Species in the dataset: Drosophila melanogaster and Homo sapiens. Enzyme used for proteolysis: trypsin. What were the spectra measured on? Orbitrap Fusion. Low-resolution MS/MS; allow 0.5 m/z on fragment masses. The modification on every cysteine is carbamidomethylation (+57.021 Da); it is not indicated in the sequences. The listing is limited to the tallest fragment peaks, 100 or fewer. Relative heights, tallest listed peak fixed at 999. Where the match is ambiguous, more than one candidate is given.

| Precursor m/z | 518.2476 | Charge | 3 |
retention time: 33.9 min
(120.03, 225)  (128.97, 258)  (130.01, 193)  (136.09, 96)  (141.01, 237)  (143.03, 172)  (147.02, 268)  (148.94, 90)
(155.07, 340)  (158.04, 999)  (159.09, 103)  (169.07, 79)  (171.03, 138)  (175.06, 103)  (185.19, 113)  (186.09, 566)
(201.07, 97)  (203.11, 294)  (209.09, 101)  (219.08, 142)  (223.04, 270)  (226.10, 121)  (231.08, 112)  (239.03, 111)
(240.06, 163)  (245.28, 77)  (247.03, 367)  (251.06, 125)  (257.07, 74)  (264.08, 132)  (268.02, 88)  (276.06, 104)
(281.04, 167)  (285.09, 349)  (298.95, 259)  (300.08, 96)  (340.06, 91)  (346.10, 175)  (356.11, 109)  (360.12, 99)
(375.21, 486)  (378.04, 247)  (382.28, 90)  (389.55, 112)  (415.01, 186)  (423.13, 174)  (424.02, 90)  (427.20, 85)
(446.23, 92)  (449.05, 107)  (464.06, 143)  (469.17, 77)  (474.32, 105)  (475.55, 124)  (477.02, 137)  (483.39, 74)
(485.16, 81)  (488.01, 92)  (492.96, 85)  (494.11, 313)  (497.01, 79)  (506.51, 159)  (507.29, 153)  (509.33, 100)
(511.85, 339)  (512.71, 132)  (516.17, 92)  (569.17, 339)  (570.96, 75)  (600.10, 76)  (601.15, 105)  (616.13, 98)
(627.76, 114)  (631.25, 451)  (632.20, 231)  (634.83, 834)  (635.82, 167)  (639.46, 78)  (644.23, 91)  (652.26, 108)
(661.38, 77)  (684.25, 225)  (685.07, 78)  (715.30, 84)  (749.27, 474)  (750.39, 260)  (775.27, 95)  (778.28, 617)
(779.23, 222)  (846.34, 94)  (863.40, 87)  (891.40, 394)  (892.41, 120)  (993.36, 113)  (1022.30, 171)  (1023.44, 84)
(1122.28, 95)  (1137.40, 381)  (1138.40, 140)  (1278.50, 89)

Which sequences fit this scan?
NAVMDMLFHAFEK (0.99)

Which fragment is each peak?
120.03 = immonium F | 147.02 = y1 | 158.04 = a2 | 169.07 = b2-NH3 | 186.09 = b2 | 257.07 = a3 | 268.02 = b3-NH3 | 276.06 = y2 | 285.09 = b3 | 389.55 = y6++ | 423.13 = y3 | 446.23 = y7++ | 494.11 = y4 | 511.85 = y8++ | 569.17 = y9++ | 631.25 = y5 | 632.20 = y5 isotope | 634.83 = y10++ | 639.46 = b11++ | 684.25 = y11++ | 775.27 = b7 | 778.28 = y6 | 779.23 = y6 isotope | 891.40 = y7 | 892.41 = y7 isotope | 1137.40 = y9 | 1138.40 = y9 isotope

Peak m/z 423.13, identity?
For m/z 423.13, the assignment is y3: the last 3 residues (FEK), charge 1+.

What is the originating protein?
General transcription factor IIF subunit 2 (TfIIFbeta, P41900, Drosophila melanogaster), residues 198 to 210.